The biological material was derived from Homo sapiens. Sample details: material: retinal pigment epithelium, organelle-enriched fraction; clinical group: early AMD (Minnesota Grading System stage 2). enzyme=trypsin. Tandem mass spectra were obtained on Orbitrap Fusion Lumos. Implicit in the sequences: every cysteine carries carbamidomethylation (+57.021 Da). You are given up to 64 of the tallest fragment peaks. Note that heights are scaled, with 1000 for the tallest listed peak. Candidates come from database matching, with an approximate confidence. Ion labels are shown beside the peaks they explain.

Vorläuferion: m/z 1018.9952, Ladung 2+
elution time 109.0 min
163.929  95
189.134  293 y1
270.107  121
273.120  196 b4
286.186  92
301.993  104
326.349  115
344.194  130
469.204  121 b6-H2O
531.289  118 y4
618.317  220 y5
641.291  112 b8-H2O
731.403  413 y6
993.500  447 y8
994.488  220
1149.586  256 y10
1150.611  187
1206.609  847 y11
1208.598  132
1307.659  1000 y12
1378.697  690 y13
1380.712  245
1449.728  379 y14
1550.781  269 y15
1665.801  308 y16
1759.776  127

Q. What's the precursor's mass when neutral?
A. It comes to 2035.976 Da, via (m/z − 1.00728) × 2.

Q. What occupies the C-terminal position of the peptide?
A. The residue is arginine (R).

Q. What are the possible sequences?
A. GTGGVDTAATGGVFDISNLDR[+14.0157]
Estimated confidence: 0.85

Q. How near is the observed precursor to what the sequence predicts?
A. A theoretical m/z of 1018.9978 puts the error at -2.6 ppm.

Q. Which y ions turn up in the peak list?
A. y1, y4, y5, y6, y8, y10, y11, y12, y13, y14, y15 and y16.

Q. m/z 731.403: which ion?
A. The peak at m/z 731.403 is the ion y6, which here means the last 6 residues (ISNLDR), charge 1+.